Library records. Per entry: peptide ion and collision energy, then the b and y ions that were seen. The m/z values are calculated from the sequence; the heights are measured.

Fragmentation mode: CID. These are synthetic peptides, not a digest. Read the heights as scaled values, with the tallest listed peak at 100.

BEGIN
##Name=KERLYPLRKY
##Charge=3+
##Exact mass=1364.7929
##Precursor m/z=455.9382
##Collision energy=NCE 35
peak_mz, Int. %, assignment
182.081, 2, y1
338.711, 17, y5++
345.700, 9, b5++
394.227, 1, b6++
420.242, 2, y6++
450.769, 100, b7++
466.277, 2, y3
528.819, 3, b8++
554.835, 5, y8++
579.361, 4, y4
619.356, 23, y9++
676.414, 23, y5
690.393, 4, b5
END

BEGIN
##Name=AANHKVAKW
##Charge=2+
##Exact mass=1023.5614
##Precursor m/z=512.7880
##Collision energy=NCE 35
peak_mz, Int. %, assignment
205.097, 5, y1
252.152, 1, y4++
333.192, 7, y2
384.729, 4, y6++
394.183, 5, b4
404.229, 5, y3
410.743, 100, b8++
441.751, 18, y7++
477.269, 6, y8++
503.298, 24, y4
522.278, 5, b5
621.347, 8, b6
631.393, 7, y5
692.384, 15, b7
768.452, 5, y6
820.479, 9, b8
882.494, 2, y7
END

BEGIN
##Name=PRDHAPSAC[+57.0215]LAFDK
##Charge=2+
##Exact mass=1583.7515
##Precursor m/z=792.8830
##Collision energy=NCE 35
peak_mz, Int. %, assignment
254.161, 4, b2
262.140, 4, y2
369.188, 12, b3
409.208, 9, y3
416.707, 2, b8++
480.245, 8, y4
496.722, 4, b9++
506.247, 10, b4
540.263, 3, y10++
553.264, 11, b10++
577.284, 32, b5
588.783, 16, b11++
593.329, 5, y5
662.317, 21, b12++
674.337, 3, b6
719.830, 100, b13++
744.357, 4, y13++
753.360, 8, y6
761.369, 7, b7
824.397, 2, y7
832.406, 9, b8
911.429, 2, y8
992.437, 2, b9
1008.482, 28, y9
1079.519, 9, y10
1105.521, 9, b10
1176.558, 17, b11
1216.578, 14, y11
1323.626, 8, b12
1331.605, 5, y12
1438.653, 6, b13
END